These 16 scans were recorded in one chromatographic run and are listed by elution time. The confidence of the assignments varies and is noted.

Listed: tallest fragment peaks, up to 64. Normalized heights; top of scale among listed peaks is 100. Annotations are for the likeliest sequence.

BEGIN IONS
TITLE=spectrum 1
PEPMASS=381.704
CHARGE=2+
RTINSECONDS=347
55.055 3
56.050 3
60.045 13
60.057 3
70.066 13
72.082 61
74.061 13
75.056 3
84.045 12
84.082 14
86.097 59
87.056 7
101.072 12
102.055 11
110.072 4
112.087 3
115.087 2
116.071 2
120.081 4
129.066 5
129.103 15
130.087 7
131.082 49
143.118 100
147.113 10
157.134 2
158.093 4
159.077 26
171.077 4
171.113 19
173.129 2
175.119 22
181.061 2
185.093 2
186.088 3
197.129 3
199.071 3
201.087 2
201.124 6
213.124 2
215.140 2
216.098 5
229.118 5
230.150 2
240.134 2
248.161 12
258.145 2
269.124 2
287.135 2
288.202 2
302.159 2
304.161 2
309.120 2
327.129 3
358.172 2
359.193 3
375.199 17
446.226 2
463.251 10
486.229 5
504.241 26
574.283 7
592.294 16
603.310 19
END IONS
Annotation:
* 147.113 = y1+ +K
* 248.161 = y2+ +T
* 463.251 = y5+ +SGA
* 592.294 = y6+ +E
* 171.113 = b2+ +VA
* 129.103 = y1-H2O+
* 130.087 = y1-NH3+
* 230.150 = y2-H2O+
* 359.193 = y4-NH3+
* 446.226 = y5-NH3+
* 574.283 = y6-H2O+
* 143.118 = a2+
* 216.098 = int. SGA
* 60.045 = Imm-S
* 72.082 = Imm-V
* 74.061 = Imm-T
* 84.045 = Imm-E-H2O
* 84.082 = Imm-K-NH3
* 102.055 = Imm-E
Best hit: VAESGATK (confidence 95%)
Molecular formula: C31H55N9O13 | Share of listed intensity explained: 49% | Protein match: Sphingosine 1-phosphate receptor 4 (S1pr4, Q9Z0L1) | Taxon: Mus musculus

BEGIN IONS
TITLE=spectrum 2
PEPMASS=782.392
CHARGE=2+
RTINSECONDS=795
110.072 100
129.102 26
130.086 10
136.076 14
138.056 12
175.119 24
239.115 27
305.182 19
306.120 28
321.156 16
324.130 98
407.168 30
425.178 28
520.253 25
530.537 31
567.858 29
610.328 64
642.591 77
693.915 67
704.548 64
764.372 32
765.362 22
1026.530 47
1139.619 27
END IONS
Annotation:
* 305.182 = y3+ +SAK
* 610.328 = y6+ +PAH
* 1026.530 = y10+
* 1139.619 = y11+ +L
* 324.130 = b3+ +ADH
* 425.178 = b4+ +T
* 129.102 = y1-H2O+
* 130.086 = y1-NH3+
* 306.120 = b3-H2O+
* 407.168 = b4-H2O+
* 520.253 = b5-H2O+
* 239.115 = int. HT
* 110.072 = Imm-H
Best hit: ADHTLSSLEPAHSAK (confidence 90%)
Molecular formula: C66H106N20O24 | Share of listed intensity explained: 58% | Protein match: BRO1 domain-containing protein BROX (Brox, Q8K2Q7) | Taxon: Mus musculus

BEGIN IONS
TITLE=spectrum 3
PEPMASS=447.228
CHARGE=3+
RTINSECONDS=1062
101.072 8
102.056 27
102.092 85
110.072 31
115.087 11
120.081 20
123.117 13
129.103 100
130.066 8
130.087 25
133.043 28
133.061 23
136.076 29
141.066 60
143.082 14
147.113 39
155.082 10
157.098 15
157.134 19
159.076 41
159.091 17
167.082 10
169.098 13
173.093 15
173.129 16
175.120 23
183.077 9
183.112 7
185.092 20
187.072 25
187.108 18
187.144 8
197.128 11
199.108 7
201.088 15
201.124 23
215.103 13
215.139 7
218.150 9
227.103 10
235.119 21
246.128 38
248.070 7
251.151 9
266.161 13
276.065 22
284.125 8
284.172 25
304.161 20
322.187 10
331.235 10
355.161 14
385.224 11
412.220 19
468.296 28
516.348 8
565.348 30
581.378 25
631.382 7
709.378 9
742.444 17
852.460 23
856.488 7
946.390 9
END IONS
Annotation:
* 147.113 = y1+ +K
* 218.150 = y2+ +A
* 331.235 = y3+ +L
* 468.296 = y4+ +H
* 565.348 = y5+ +P
* 852.460 = y8+ +GTE
* 215.103 = b2+ +VD
* 129.103 = y1-H2O+
* 130.087 = y1-NH3+
* 201.124 = y2-NH3+
* 187.108 = a2+
* 102.056 = Imm-E
* 110.072 = Imm-H
* 133.043 = Imm-C(cam)
Best hit: VDC[+57.0215]LGTEPHLAK (confidence 99%)
Molecular formula: C57H94N16O19S | Share of listed intensity explained: 32% | Protein match: Lysyl oxidase homolog 4 (Loxl4, Q924C6) | Taxon: Mus musculus

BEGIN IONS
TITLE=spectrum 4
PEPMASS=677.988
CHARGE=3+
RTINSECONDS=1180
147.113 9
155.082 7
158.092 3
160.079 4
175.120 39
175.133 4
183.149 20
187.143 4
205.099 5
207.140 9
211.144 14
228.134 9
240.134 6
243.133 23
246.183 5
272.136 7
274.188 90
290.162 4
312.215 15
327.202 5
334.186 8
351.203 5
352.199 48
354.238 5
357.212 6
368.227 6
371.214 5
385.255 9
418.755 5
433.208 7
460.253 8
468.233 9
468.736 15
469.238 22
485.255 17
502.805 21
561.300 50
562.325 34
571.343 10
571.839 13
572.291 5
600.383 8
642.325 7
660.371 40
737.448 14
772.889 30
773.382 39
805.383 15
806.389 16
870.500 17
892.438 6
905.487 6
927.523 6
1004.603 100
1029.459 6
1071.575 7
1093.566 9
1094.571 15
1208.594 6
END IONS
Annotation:
* 175.120 = y1+ +R
* 274.188 = y2+ +V
* 460.253 = y4+ +AD
* 561.300 = y5+ +T
* 660.371 = y6+ +V
* 870.500 = y8+ +PL
* 927.523 = y9+ +G
* 1071.575 = y11+ +SG
* 158.092 = y1-NH3+
Best hit: GEKDAC[+57.0215]QGDSGGPLVTADVR (confidence 90%)
Molecular formula: C81H134N26O33S | Share of listed intensity explained: 28% | Protein match: Transmembrane protease serine 11E (Tmprss11e, Q5S248) | Taxon: Mus musculus

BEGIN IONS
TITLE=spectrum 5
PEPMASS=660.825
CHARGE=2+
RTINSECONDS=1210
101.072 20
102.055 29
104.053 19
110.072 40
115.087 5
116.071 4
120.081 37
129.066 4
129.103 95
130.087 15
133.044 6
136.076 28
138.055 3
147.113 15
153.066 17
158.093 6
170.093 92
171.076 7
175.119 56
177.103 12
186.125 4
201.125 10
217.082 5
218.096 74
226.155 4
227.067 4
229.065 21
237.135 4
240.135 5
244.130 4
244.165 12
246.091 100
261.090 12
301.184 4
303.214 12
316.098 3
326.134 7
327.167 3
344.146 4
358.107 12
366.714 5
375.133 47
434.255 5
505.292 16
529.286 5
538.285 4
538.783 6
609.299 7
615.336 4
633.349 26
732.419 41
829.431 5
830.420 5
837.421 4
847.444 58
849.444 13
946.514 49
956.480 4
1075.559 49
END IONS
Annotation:
* 175.119 = y1+ +R
* 303.214 = y2+ +K
* 434.255 = y3+ +M
* 505.292 = y4+ +A
* 633.349 = y5+ +Q
* 732.419 = y6+ +V
* 366.714 = y6++
* 847.444 = y7+ +D
* 946.514 = y8+ +V
* 1075.559 = y9+ +E
* 538.285 = y9++
* 246.091 = b2+ +NM
* 375.133 = b3+ +E
* 158.093 = y1-NH3+
* 829.431 = y7-H2O+
* 830.420 = y7-NH3+
* 229.065 = b2-NH3+
* 358.107 = b3-NH3+
* 218.096 = a2+
* 261.090 = int. ME
* 326.134 = int. EVD-H2O
* 344.146 = int. EVD
* 101.072 = Imm-Q
* 102.055 = Imm-E
* 104.053 = Imm-M
* 538.783 = y9++ iso1
Best hit: NMEVDVQAMKR (confidence 99%)
Molecular formula: C53H93N17O18S2 | Share of listed intensity explained: 59% | Protein match: Sphingosine-1-phosphate lyase 1 (Sgpl1, Q8R0X7) | Taxon: Mus musculus

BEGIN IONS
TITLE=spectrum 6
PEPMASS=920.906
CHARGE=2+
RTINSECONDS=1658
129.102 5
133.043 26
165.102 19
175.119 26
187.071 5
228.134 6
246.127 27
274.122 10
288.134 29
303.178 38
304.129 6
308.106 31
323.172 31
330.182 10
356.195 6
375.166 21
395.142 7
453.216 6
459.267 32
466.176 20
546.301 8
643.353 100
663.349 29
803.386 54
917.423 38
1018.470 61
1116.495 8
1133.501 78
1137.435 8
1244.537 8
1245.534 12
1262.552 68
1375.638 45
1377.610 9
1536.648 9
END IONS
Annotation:
* 175.119 = y1+ +R
* 303.178 = y2+ +Q
* 459.267 = y4+ +GV
* 546.301 = y5+ +S
* 643.353 = y6+ +P
* 803.386 = y7+ +C[+57.0215]
* 917.423 = y8+ +N
* 1018.470 = y9+ +T
* 1133.501 = y10+ +D
* 1262.552 = y11+ +E
* 1375.638 = y12+ +L
* 466.176 = b4+
* 1244.537 = y11-H2O+
* 288.134 = b3-H2O+
* 228.134 = int. VQ
* 246.127 = int. C[+57.0215]L-CO
* 274.122 = int. C[+57.0215]L
* 308.106 = int. FC[+57.0215]
* 395.142 = int. SFC[+57.0215]
* 133.043 = Imm-C(cam)
* 1245.534 = y11-H2O+ iso1
Best hit: ASFC[+57.0215]LEDTNC[+57.0215]PSGVQR (confidence 99%)
Molecular formula: C74H117N23O28S2 | Share of listed intensity explained: 81% | Protein match: Lysyl oxidase homolog 4 (Loxl4, Q924C6) | Taxon: Mus musculus

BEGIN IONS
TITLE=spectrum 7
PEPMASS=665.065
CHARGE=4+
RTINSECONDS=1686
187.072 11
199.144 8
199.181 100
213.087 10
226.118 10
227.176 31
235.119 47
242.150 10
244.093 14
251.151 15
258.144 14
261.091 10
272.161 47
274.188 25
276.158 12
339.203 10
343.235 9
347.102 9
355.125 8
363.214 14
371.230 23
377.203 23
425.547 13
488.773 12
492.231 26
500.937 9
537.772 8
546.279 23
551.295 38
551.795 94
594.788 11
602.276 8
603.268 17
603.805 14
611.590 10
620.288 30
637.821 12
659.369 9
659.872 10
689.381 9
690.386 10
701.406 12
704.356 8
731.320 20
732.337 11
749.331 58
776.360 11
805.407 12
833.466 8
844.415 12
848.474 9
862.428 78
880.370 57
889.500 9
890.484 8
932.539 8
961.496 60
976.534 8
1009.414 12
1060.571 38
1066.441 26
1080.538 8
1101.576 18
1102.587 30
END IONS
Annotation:
* 276.158 = y2+ +EK
* 377.203 = y3+ +T
* 492.231 = y4+ +D
* 620.288 = y5+ +Q
* 749.331 = y6+ +E
* 880.370 = y7+ +M
* 1009.414 = y8+ +E
* 1066.441 = y9+ +G
* 227.176 = b2+ +LL
* 659.369 = b11++
* 258.144 = y2-H2O+
* 602.276 = y5-H2O+
* 603.268 = y5-NH3+
* 731.320 = y6-H2O+
* 199.181 = a2+
* 339.203 = int. PQL
* 347.102 = int. C[+57.0215]GE
* 363.214 = int. PHK
* 701.406 = int. PHKPQL
* 659.872 = b11++ iso1
Best hit: LLPHKPQLFQDNC[+57.0215]GEMEQDTEK (confidence 90%)
Molecular formula: C113H177N31O39S2 | Share of listed intensity explained: 37% | Protein match: Endonuclease domain-containing 1 protein (Endod1, Q8C522) | Taxon: Mus musculus

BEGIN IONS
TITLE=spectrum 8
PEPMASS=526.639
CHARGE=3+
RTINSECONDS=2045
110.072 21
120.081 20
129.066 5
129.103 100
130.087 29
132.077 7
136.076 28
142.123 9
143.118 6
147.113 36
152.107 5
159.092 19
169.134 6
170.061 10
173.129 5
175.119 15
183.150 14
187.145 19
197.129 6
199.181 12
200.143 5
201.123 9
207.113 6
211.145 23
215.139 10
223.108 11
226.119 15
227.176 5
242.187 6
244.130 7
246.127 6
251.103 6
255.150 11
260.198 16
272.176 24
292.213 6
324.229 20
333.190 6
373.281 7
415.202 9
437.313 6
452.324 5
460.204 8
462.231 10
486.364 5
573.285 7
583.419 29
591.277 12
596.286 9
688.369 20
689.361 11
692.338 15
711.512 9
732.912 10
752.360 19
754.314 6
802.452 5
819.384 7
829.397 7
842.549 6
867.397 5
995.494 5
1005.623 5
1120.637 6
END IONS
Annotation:
* 147.113 = y1+ +K
* 260.198 = y2+ +L
* 373.281 = y3+ +L
* 187.145 = y3++
* 486.364 = y4+ +L
* 583.419 = y5+ +P
* 292.213 = y5++
* 711.512 = y6+ +K
* 842.549 = y7+ +M
* 1005.623 = y8+ +Y
* 1120.637 = y9+ +D
* 732.912 = y12++ +TDK
* 215.139 = b2+ +LT
* 573.285 = b5+ +DKD
* 867.397 = b7+ +YM
* 995.494 = b8+ +K
* 129.103 = y1-H2O+
* 130.087 = y1-NH3+
* 242.187 = y2-H2O+
* 197.129 = b2-H2O+
* 324.229 = int. PLL
* 437.313 = int. PLLL
* 452.324 = int. KPLL
* 460.204 = int. TDKD
* 136.076 = Imm-Y
Best hit: LTDKDYMKPLLLK (confidence 99%)
Molecular formula: C73H124N16O20S | Share of listed intensity explained: 48% | Protein match: Alpha-1,3-mannosyl-glycoprotein 4-beta-N-acetylglucosaminyltransferase A (Mgat4a, Q812G0) | Taxon: Mus musculus

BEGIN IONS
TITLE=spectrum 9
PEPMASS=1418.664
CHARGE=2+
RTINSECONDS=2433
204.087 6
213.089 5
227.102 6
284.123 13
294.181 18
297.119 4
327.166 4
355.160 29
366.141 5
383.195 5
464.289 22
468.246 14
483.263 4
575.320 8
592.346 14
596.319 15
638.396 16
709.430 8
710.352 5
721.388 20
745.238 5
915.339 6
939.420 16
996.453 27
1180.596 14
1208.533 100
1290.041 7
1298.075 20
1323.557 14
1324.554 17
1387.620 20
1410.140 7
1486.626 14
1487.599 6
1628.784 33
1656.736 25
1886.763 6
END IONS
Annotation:
* 294.181 = y2+ +FK
* 464.289 = y4+ +GL
* 592.346 = y5+ +Q
* 721.388 = y6+ +E
* 996.453 = y8+ +C[+57.0215]D
* 1208.533 = y10+ +PD
* 1323.557 = y11+ +D
* 1486.626 = y12+ +Y
* 1656.736 = y14+ +GL
* 1298.075 = y23++
* 709.430 = b7+
* 1180.596 = b11+
* 1628.784 = b15+
* 575.320 = y5-NH3+
* 1410.140 = parent-NH3++
* 213.089 = int. DP
* 227.102 = int. PE
* 284.123 = int. PEG
* 355.160 = int. PEGA
* 468.246 = int. PEGAI
* 1324.554 = y11+ iso1
Best hit: IKPEGAIQNNDGLYDPDC[+57.0215]DEQGLFK (confidence 90%)
Molecular formula: C122H186N32O44S | Share of listed intensity explained: 77% | Protein match: Epithelial cell adhesion molecule (Epcam, Q99JW5) | Taxon: Mus musculus

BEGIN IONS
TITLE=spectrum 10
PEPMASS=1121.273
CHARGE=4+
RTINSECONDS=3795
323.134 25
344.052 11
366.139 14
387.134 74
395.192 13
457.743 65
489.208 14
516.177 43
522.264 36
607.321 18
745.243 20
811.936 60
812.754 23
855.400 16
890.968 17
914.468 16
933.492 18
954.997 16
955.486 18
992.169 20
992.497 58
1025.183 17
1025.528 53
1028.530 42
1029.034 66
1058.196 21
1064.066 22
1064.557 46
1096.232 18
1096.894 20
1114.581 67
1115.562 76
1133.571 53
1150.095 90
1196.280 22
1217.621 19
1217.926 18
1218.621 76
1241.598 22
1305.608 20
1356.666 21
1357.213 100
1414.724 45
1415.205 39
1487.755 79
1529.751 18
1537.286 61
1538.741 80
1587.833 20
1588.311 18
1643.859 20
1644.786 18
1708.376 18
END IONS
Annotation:
* 914.468 = y8+
* 457.743 = y8++
* 522.264 = y9++ +E
* 607.321 = y11++ +AV
* 811.936 = y15++
* 890.968 = y17++ +GT
* 954.997 = y18++ +Q
* 1028.530 = y19++ +F
* 1064.066 = y20++ +A
* 1114.581 = y21++ +T
* 1150.095 = y22++ +A
* 1218.621 = y23++ +H
* 812.754 = y23+++
* 1487.755 = y27++
* 992.169 = y27+++
* 1537.286 = y28++ +V
* 1025.183 = y28+++
* 1058.196 = y29+++ +V
* 1643.859 = y30++ +N
* 1096.232 = y30+++
* 1025.528 = y9-H2O+
* 387.134 = b3-H2O+
* 516.177 = b4-H2O+
* 745.243 = b6-H2O+
* 992.497 = y27+++ iso1
* 1029.034 = y19++ iso1
Best hit: EM[+15.9949]QENDASM[+15.9949]QNVVFDYLHATAFQGTPLAQAVEGPSENVRR (confidence 90%)
Molecular formula: C190H293N55O67S2 | Share of listed intensity explained: 58% | Protein match: Cytochrome b-c1 complex subunit 1, mitochondrial (Uqcrc1, Q9CZ13) | Taxon: Mus musculus

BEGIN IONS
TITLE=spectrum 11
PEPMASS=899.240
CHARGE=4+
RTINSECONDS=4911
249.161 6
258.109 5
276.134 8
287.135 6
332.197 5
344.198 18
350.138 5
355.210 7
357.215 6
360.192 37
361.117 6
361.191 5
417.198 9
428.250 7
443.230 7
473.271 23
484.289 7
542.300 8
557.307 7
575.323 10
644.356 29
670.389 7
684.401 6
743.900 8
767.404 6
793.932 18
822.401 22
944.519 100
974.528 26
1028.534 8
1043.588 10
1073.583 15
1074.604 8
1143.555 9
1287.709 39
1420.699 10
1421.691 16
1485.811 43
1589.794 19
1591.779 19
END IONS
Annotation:
* 484.289 = y4+
* 684.401 = y6+ +TV
* 944.519 = y8+ +PY
* 1043.588 = y9+ +V
* 1287.709 = y11+ +PF
* 644.356 = y11++
* 1485.811 = y13+ +PT
* 793.932 = y14++ +T
* 357.215 = b4+
* 428.250 = b5+ +A
* 575.323 = b6+ +F
* 974.528 = b10+
* 557.307 = b6-H2O+
* 670.389 = b7-H2O+
* 287.135 = int. TQG
* 332.197 = int. AFI
* 344.198 = int. PFV
* 360.192 = int. PVY
* 417.198 = int. SDIT
* 443.230 = int. PTPF
* 542.300 = int. PTPFV
Best hit: LAATAFITQGVPVYLFSDITPTPFVPYTVSHLK (confidence 90%)
Molecular formula: C173H261N37O46 | Share of listed intensity explained: 66% | Protein match: Phosphopentomutase (Pgm2, Q7TSV4) | Taxon: Mus musculus

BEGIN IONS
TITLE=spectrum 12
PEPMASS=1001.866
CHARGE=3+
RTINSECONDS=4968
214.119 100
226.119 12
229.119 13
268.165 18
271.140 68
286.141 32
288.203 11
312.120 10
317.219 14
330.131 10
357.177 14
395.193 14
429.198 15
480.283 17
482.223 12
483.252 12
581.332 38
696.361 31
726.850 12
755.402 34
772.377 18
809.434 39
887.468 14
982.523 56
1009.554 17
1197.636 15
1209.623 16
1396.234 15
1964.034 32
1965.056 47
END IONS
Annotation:
* 317.219 = y3+ +LGK
* 480.283 = y4+ +Y
* 581.332 = y5+ +T
* 696.361 = y6+ +D
* 809.434 = y7+ +L
* 1009.554 = y9+ +SI
* 1209.623 = y11+ +EA
* 1964.034 = y18+
* 982.523 = y18++
* 214.119 = b2+ +NV
* 271.140 = b3+ +G
* 482.223 = b5-NH3+
* 229.119 = int. LD
* 268.165 = int. VPA
* 286.141 = int. GLD
* 312.120 = int. EAE-H2O
* 330.131 = int. EAE
* 429.198 = int. DIEA
Best hit: NVGLDIEAEVPAVKDMLEASILDTYLGK (confidence 90%)
Molecular formula: C133H219N31O45S | Share of listed intensity explained: 71%

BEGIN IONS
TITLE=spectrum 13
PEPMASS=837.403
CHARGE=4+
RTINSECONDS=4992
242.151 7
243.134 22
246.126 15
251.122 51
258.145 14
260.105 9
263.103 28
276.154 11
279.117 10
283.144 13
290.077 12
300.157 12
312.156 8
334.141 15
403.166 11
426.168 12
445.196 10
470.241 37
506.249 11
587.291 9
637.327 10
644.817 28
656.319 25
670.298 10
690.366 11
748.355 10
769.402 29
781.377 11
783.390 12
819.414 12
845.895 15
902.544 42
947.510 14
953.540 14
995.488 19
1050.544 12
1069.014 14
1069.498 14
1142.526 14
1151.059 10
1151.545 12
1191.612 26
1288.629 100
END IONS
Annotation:
* 276.154 = y2+ +EK
* 506.249 = y4+ +TE
* 690.366 = y6+ +AL
* 819.414 = y7+ +E
* 947.510 = y8+ +K
* 1288.629 = y11+ +PED
* 644.817 = y11++
* 781.377 = y13++ +C[+57.0215]L
* 845.895 = y14++ +E
* 995.488 = y17++ +DAL
* 1069.014 = y18++ +F
* 279.117 = b2+ +FM
* 748.355 = b6+
* 258.145 = y2-H2O+
* 587.291 = y10-H2O++
* 251.122 = a2+
* 243.134 = int. LE
* 260.105 = int. MQ
* 263.103 = int. FD
* 300.157 = int. DAL
* 334.141 = int. FDA
* 403.166 = int. LEC[+57.0215]
* 426.168 = int. YFD
* 470.241 = int. PIMQ
Best hit: FMPIMQWLYFDALEC[+57.0215]LPEDKEALTEEK (confidence 90%)
Molecular formula: C153H228N32O46S3 | Share of listed intensity explained: 62% | Protein match: Ubiquitin-like modifier-activating enzyme 1 (Uba1, Q02053) | Taxon: Mus musculus

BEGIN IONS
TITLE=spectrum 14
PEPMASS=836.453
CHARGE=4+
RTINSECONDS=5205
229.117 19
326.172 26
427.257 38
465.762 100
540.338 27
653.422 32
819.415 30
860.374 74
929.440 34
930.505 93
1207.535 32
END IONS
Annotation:
* 930.505 = y8+
* 465.762 = y8++
* 427.257 = b4+
* 540.338 = b5+ +L
* 653.422 = b6+ +L
* 229.117 = int. LD
Best hit: ILAELLPQYLDQDLYAIVNGGIPETTELLK (confidence 60%); alternatively something unlisted (confidence 40%)

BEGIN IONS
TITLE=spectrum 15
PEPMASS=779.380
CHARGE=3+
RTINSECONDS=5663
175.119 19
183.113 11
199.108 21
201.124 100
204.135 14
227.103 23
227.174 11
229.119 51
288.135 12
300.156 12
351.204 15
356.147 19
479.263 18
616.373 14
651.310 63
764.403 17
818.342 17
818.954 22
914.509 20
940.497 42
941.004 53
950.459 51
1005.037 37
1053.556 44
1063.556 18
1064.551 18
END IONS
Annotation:
* 204.135 = y2+ +GK
* 351.204 = y3+ +F
* 479.263 = y5+ +GA
* 651.310 = y7+ +GD
* 764.403 = y8+ +L
* 950.459 = y10+ +GE
* 229.119 = b2+ +DL
* 201.124 = a2+
* 199.108 = int. PE-CO
* 227.103 = int. PE
* 227.174 = int. II
* 300.156 = int. IGE
* 356.147 = int. PEE
* 818.342 = int. PEEFWE
Best hit: DLNPEEFWEIIGELGDGAFGK (confidence 90%)
Molecular formula: C107H154N24O35 | Share of listed intensity explained: 58% | Protein match: STE20-like serine/threonine-protein kinase (Slk, O54988) | Taxon: Mus musculus

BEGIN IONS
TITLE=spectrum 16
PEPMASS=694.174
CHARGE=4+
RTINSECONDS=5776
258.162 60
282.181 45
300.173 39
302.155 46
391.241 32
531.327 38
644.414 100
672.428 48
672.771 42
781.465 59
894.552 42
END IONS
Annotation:
* 531.327 = y5+
* 644.414 = y6+ +L
* 781.465 = y7+ +H
* 391.241 = y7++
* 894.552 = y8+ +I
* 672.428 = y19+++
* 302.155 = b3+ +MGL
* 282.181 = int. API
* 300.173 = int. LW
Best hit: MGLWVTAPIALLKSVISVIHLITAAR (confidence 60%); alternatively something unlisted (confidence 40%)

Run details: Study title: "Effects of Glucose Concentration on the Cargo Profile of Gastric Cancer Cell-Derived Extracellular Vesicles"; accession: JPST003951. The sample was obtained from Mus musculus. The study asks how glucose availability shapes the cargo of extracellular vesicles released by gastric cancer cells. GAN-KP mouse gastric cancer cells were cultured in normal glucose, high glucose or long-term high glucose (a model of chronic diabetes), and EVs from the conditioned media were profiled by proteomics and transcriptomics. Sample details: strain: GAN-KP gastric cancer cells; material: extracellular vesicles from conditioned medium. Cleaved with trypsin. The measurements were made on Q Exactive.